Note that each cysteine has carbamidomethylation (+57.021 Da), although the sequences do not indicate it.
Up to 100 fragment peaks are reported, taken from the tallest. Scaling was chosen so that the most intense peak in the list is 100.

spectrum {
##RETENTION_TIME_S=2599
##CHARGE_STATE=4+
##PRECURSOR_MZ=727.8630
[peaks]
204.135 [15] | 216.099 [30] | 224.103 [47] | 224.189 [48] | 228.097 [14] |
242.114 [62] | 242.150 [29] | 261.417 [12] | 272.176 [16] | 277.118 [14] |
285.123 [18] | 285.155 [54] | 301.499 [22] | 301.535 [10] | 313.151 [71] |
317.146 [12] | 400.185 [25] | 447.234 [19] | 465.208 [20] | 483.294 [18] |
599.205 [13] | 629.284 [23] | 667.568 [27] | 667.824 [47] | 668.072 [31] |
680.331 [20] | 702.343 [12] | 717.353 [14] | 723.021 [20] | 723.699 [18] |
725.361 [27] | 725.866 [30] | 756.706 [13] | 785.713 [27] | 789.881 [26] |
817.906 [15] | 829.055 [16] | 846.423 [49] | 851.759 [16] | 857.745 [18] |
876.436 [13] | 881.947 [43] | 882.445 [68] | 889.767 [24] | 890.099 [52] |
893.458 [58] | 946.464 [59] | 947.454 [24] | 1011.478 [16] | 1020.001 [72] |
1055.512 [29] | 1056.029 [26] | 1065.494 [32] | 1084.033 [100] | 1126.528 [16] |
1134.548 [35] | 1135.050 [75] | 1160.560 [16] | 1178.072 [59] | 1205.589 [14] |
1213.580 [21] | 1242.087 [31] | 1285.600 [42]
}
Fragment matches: 204.135 = y2, 893.458 = y7, 447.234 = y7 2+, 1065.494 = y9, 725.361 = y12 2+, 789.881 = y13 2+, 846.423 = y14 2+, 881.947 = y15 2+, 946.464 = y16 2+, 1020.001 = y17 2+, 680.331 = y17 3+, 1055.512 = y18 2+, 1084.033 = y19 2+, 723.021 = y19 3+, 1134.548 = y20 2+, 756.706 = y20 3+, 1178.072 = y21 2+, 785.713 = y21 3+, 1213.580 = y22 2+, 1242.087 = y23 2+, 1285.600 = y24 2+, 889.767 = y25 3+, 667.568 = y25 4+, 242.150 = b3, 876.436 = y7-NH3, 1011.478 = y17-NH3 2+, 216.099 = SGA internal, 224.103 = PSG-H2O internal, 242.114 = PSG internal, 277.118 = FE internal, 313.151 = PSGA internal, 317.146 = GAST internal, 667.824 = y25 4+ isotope, 668.072 = y25 4+ 2nd isotope, 725.866 = y12 2+ isotope, 882.445 = y15 2+ isotope, 890.099 = y25 3+ isotope, 1135.050 = y20 2+ isotope
Peptide candidates:
1. AAVPSGASTGAFEALELRDGDQNRYQGK: 99%
Theoretical neutral mass: 2907.4111 Da
Precursor error: +4.0 ppm
Bonds covered: 17 of 27
Organism: Streptomyces peucetius
Precursor neutral mass: 2907.423 Da
Residues the ladder does not order: A1-V3, L17-D19, G20-D21, Q22-Q26, G27-K28

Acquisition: Sample species: Streptomyces peucetius subsp. caesius. The enzyme used for digestion was trypsin. These are HCD spectra acquired on Q Exactive HF.